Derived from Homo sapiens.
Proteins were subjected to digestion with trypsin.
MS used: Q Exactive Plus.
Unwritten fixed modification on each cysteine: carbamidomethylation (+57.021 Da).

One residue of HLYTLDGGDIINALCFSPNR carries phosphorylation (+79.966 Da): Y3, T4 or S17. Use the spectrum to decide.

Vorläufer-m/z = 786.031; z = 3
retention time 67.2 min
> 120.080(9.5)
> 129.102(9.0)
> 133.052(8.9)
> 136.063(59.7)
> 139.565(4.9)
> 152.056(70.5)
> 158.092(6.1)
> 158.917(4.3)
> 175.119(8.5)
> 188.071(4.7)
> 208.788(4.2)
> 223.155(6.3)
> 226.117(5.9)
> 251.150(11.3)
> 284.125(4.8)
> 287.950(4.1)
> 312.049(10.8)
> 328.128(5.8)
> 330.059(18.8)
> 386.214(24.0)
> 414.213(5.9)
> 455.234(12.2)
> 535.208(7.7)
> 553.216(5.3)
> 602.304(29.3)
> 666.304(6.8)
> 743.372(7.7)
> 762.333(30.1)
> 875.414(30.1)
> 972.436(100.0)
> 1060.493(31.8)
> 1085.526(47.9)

Take b(6) at 743.372, b(9) at 972.436 and b(10) at 1085.526: this evidence fits S17 and not T4. Evidence: b(6) at 743.372, b(9) at 972.436 and b(10) at 1085.526. Fits S17. Does not fit Y3. Site = S17; peptide = HLYTLDGGDIINALCFS(ph)PNR.

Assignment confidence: 0.99
Identified fragments: y(1) (175.119), y(3) (386.214), y(4) (553.216), b(2) (251.150), b(3) (414.213), b(6) (743.372), b(9) (972.436), b(10) (1085.526), y(1)-NH3 (158.092), y(4)-H3PO4 (455.234), y(4)-H2O (535.208), y(5)-H3PO4 (602.304), y(6)-H3PO4 (762.333), y(7)-H3PO4 (875.414), y(9)-H3PO4 (1060.493), a(2) (223.155), imm F (120.080)